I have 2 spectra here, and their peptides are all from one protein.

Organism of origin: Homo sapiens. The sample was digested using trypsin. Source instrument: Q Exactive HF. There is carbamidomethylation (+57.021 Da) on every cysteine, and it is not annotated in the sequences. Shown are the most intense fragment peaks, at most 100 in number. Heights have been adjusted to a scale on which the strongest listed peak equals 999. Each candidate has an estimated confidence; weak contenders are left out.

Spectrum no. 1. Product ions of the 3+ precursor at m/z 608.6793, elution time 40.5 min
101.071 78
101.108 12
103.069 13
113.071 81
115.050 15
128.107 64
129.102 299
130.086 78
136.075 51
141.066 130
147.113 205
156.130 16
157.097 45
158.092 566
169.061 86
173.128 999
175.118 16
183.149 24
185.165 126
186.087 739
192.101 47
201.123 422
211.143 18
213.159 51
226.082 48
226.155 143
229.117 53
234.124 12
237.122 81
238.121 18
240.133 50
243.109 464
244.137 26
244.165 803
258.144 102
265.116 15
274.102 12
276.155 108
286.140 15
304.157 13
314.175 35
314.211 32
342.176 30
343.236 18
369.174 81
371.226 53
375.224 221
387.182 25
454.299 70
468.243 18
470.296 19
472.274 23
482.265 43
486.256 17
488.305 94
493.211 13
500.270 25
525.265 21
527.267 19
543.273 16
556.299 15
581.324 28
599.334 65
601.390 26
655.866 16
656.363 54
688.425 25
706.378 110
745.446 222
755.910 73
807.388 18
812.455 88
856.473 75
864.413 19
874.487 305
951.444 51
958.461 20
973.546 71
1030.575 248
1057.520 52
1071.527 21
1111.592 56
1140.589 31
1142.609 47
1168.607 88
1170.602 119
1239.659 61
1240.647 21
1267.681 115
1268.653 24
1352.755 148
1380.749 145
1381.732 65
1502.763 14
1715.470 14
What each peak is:
y1 +K 147.113
y2 +P 244.165
y4 +PI 454.299
y11(2+) 655.866
y12(2+) +T 706.378
y13(2+) +V 755.910
y14(2+) +I 812.455
b2 +TV 201.123
b3 +I 314.211
b10 1170.602
y1-18 129.102
y1-17 130.086
y2-18 226.155
a2 173.128
a10 1142.609
Imm-Q 101.071
Imm-K 101.108
ID: TVIVTQEQRDTVPIPK, probability 99%
Looks chimeric with: NAGVEGSLIVEK, 2+, precursor 608.33. Ions: b2 186.087, b3 243.109, y2 276.155, b4 342.176, y3 375.224, y4 488.305, y5 601.390, y6 688.425, y7 745.446, y8 874.487, y10 1030.575

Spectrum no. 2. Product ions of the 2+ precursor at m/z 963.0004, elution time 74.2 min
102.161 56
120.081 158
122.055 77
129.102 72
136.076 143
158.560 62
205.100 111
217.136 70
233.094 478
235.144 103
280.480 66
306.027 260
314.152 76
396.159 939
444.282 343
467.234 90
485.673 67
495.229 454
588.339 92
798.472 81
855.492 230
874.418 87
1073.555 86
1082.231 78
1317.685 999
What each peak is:
y4 444.282
y6 +GS 588.339
y8 +PL 798.472
y9 +G 855.492
y11 +SM 1073.555
y13 +PF 1317.685
b2 +TM 233.094
b3 +Y 396.159
b4 +V 495.229
y1-18 129.102
a2 205.100
a4 467.234
Imm-F 120.081
Imm-Y 136.076
ID: TMYVIPFSMGPLGSPLSK, probability 99%

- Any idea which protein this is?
  Phosphoenolpyruvate carboxykinase, cytosolic [GTP] (PCK1, P35558).

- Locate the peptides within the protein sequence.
  TVIVTQEQRDTVPIPK (92-107), TMYVIPFSMGPLGSPLSK (138-155).

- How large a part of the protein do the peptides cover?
  Covered residues: 34/622 (5%).